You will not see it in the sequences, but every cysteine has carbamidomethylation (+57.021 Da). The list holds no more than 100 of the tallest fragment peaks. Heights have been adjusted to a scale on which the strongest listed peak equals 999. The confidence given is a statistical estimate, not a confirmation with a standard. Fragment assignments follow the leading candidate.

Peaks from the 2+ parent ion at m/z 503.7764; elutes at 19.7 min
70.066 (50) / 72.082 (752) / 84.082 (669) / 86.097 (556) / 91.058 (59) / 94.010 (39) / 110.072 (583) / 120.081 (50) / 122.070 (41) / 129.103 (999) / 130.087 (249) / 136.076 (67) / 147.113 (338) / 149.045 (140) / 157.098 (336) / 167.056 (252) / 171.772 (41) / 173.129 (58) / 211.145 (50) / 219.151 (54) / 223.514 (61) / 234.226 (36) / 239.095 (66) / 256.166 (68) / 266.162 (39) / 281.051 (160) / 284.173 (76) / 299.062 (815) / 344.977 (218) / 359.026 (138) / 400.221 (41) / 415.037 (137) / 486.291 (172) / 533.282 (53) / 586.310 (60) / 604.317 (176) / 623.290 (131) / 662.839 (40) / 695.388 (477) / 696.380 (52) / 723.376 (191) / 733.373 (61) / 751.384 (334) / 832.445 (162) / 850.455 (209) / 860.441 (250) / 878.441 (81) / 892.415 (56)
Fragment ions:
147.113 y_1
284.173 y_2
878.441 y_8
586.310 b_6
723.376 b_7
860.441 b_8
129.103 y_1-H2O
130.087 y_1-NH3
266.162 y_2-H2O
695.388 a_7
832.445 a_8
84.082 immonium K-NH3
86.097 immonium L/I
110.072 immonium H
Peptide: KLADTGHHK
Estimated confidence: 70%
Next best: none of these, probability 30%
Observed mass: 1005.538 Da

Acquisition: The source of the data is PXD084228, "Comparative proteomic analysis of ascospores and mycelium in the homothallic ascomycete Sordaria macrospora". Taxonomy: Sordaria macrospora. Recorded for this sample: genotype: wild type; medium: SWG medium. Cleavage enzyme: trypsin. The peptide ions were fragmented by HCD; the mass spectrometer was Q Exactive HF.